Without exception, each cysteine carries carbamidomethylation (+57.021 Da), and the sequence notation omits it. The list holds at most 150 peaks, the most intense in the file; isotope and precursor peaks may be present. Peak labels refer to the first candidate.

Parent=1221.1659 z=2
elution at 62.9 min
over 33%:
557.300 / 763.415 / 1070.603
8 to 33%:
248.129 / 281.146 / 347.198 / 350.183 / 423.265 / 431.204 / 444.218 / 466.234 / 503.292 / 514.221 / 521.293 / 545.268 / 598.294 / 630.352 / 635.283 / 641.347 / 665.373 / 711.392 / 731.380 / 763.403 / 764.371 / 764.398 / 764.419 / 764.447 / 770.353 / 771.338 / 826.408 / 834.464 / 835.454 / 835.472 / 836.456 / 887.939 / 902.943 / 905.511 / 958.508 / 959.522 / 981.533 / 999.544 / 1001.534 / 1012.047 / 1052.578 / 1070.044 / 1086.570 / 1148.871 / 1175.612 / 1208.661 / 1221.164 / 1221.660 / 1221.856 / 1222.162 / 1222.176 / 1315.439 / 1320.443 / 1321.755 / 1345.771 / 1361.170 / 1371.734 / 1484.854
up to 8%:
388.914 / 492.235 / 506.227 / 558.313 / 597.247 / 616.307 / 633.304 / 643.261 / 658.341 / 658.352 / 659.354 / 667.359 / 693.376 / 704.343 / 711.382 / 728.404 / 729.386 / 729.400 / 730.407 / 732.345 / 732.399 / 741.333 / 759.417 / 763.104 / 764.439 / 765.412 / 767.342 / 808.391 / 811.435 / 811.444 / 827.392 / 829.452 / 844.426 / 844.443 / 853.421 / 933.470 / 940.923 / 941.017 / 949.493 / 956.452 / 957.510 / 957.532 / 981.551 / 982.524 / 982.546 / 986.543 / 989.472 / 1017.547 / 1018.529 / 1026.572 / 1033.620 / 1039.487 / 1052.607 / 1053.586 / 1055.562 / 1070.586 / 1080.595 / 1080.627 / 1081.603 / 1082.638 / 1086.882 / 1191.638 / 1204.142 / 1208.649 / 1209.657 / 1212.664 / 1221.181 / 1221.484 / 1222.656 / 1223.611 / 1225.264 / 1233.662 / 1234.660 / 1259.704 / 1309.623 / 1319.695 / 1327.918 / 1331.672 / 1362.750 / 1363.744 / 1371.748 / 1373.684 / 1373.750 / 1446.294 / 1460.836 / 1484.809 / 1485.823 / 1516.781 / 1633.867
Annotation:
y7	763.415
y8	834.464
y9	981.533
y10	1080.627
y11	1208.661
y12	1371.734
y13	1484.809
y18(2+)	999.544
b7	729.400
b8	844.443
b9	957.510
b10	1070.603
b11	1233.662
y11-NH3	1191.638
b6-NH3	641.347
b7-H2O	711.392
b8-H2O	826.408
b8-NH3	827.392
b10-H2O	1052.578
p-NH3(2+)	1212.664
p(2+)	1221.164
b7+i	730.407
y7+i	764.419
y7+2i	765.412
y8+i	835.472
y9+i	982.524
y9+i	982.546
b10-H2O+i	1053.586
y11+i	1209.657
p(2+)+i	1221.660
p(2+)+2i	1222.162
p(2+)+2i	1222.176
p(2+)+3i	1222.656
b11+i	1234.660
y13+i	1485.823
Peptide call: TTLQITADLLYQVFAPYGVVTK, probable
Modifications: none | Elemental formula: C115H181N25O33 | Calculated monoisotopic mass: 2440.3254 Da | Mass error: -3.3 ppm | Explained intensity: 35% | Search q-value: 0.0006 | Protein match: Polypyrimidine tract-binding protein 1/2 (PTBP-F, A0AA51YEB0) | Residues: 111-132 | Measured neutral mass: 2440.317 Da

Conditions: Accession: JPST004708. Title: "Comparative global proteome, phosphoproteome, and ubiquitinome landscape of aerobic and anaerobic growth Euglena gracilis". The sample is from Euglena gracilis. Conditions of this sample: strain: NIES-48; material: cells; treatment: anaerobic (sealed, dark, no shaking, 2 days); medium: nitrogen-free modified Cramer-Myers medium pH 3.5; extract: K-epsilon-GG ubiquitin remnant peptide enrichment; method: timsTOF HT, 60 min gradient, DDA. The digestion used trypsin.